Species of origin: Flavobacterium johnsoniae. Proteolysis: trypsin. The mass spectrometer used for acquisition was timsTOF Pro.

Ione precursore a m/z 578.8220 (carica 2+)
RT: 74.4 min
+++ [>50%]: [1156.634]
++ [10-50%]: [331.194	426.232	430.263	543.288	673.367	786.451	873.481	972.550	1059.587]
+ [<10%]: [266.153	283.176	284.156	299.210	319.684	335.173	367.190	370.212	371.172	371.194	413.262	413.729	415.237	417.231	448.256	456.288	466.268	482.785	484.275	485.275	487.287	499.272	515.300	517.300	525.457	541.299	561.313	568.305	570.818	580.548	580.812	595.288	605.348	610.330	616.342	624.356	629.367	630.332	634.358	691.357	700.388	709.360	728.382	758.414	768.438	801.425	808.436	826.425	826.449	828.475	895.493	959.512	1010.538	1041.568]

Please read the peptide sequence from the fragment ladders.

The neutral mass is 1155.629 Da for the 2+ precursor at m/z 578.8220.

y ions in order from the C-terminus, measured from water plus a proton (19.018):
y 331.194: +312.176 = a stretch of undetermined residues
y 430.263: +99.069 = V
y 616.342: +186.079 = W
y 673.367: +57.025 = G
y 786.451: +113.084 = L/I
y 873.481: +87.030 = S
y 972.550: +99.069 = V
y 1059.587: +87.037 = S
What remains between the final y ion and the whole peptide (MH+)? 97.05 = P

b ladder as read from the N-terminus, with a proton (1.007) as the base:
b 284.156: +283.149 = possibly P + W
b 371.194: +87.038 = S
b 484.275: +113.081 = L/I
b 541.299: +57.024 = G
b 826.449: +285.150 = possibly E + R, or V + W
b 1010.538: +184.089 = possibly P + S
Interval from the last b ion to the full peptide (MH+ less H2O): 128.09 = K

Sequence with mass gaps: PSVSLGWV[gap 184.089]K. Any L could be I.

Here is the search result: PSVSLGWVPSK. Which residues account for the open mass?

Gap 184.089 -> PS (184.085)
The whole peptide comes to 1155.629 Da, against 1155.629 measured.

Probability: 0.99
Assigned peaks: 331.19 (y3); 430.26 (y4); 616.34 (y5); 673.37 (y6); 786.45 (y7); 873.48 (y8); 972.55 (y9); 1059.59 (y10); 284.16 (b3); 371.19 (b4); 484.28 (b5); 541.30 (b6); 826.45 (b8); 1010.54 (b10); 768.44 (y7-H2O); 1041.57 (y10-H2O); 266.15 (b3-H2O); 466.27 (b5-H2O); 709.36 (b7-H2O); 808.44 (b8-H2O); 1156.63 (parent)